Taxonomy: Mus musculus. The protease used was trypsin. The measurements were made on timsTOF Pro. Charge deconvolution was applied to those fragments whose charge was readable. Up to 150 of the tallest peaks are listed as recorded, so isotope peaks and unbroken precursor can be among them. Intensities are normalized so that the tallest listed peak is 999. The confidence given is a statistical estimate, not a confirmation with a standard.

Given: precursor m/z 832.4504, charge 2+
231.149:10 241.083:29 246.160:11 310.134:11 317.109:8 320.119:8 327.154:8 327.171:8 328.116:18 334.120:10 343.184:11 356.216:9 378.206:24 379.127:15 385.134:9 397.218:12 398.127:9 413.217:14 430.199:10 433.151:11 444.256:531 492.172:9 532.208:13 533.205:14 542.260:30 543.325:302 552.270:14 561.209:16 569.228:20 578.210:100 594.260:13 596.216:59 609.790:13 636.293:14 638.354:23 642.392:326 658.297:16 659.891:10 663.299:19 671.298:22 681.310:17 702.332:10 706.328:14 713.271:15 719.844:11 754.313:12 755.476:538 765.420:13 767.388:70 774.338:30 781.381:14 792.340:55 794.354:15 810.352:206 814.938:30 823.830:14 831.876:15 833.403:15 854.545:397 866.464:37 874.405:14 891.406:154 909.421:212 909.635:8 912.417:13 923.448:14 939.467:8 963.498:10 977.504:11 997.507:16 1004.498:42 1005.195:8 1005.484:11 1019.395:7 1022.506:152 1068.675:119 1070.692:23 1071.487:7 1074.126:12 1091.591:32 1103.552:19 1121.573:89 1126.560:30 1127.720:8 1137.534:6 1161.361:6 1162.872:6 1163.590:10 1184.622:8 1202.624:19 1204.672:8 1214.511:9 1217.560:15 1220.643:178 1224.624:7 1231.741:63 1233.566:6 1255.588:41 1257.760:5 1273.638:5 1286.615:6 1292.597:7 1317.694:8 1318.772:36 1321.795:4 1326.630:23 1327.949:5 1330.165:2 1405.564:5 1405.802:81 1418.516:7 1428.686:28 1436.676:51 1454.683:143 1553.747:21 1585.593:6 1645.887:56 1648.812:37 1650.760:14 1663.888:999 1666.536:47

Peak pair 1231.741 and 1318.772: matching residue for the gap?
The match is serine (S): gap 87.031, residue mass 87.032.

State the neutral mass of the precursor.
(m/z − 1.00728) × 2 = 1662.886 Da.

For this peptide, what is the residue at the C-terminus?
It is arginine (R).

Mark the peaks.
- y(2) +AR, 246.16
- y(4) +PT, 444.26
- y(5) +V, 543.33
- y(6) +V, 642.39
- y(7) +I, 755.48
- y(8) +V, 854.55
- y(9) +K(hib), 1068.68
- y(10) +Y, 1231.74
- y(11) +S, 1318.77
- y(11)^2, 659.89
- y(12) +S, 1405.80
- b(4), 433.15
- b(5) +Y, 596.22
- b(6) +K(hib), 810.35
- b(7) +V, 909.42
- b(8) +I, 1022.51
- b(9) +V, 1121.57
- b(10) +V, 1220.64
- b(11) +P, 1317.69
- b(2)-H2O, 241.08
- b(3)-H2O, 328.12
- b(5)-H2O, 578.21
- b(6)-H2O, 792.34
- b(7)-H2O, 891.41
- b(8)-H2O, 1004.50
- b(8)-NH3, 1005.48
- b(9)-H2O, 1103.55
- b(10)-H2O, 1202.62
- precursor, 1663.89
- internal SSYK(hib), 552.27

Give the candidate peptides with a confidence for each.
EESSYK(hib)VIVVPTAR
Estimated confidence: 0.90

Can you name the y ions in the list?
y2, y4, y5, y6, y7, y8, y9, y10, y11 and y12.